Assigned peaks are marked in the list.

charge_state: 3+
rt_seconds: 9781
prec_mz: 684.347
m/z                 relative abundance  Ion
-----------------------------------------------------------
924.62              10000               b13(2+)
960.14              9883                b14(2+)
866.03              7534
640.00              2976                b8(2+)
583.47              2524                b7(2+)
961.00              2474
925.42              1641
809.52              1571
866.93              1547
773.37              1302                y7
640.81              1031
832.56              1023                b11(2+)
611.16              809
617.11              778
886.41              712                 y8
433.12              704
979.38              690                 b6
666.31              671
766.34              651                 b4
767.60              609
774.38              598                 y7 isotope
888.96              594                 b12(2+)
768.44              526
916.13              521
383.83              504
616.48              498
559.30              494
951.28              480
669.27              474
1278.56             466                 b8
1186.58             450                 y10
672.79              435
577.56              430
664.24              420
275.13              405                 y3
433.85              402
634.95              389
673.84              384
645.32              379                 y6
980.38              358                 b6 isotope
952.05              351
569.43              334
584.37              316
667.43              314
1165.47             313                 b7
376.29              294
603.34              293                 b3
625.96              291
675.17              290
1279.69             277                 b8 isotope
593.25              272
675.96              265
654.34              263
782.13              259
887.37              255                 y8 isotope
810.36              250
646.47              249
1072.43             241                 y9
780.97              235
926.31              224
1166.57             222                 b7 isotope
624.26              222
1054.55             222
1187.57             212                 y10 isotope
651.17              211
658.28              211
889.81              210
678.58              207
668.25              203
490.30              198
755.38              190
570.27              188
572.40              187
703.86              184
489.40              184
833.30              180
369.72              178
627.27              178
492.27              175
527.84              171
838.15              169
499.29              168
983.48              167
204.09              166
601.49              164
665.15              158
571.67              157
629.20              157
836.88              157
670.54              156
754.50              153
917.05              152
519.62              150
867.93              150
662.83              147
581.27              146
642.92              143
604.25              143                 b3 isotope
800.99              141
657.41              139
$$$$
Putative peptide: [TMT6plex]-VC[Carbamidomethyl]NYVNWIQQT[Formyl]IAAN
Conf.: 40%
Measured neutral mass: 2050.019 Da

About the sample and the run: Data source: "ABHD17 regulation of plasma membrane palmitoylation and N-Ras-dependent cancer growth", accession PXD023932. The sample derives from Homo sapiens. Conditions of this sample: strain: OCI-AML3; material: cells. The digest was prepared with trypsin. Spectra were acquired by CID fragmentation. Expect fragment mass errors of up to 0.5 m/z.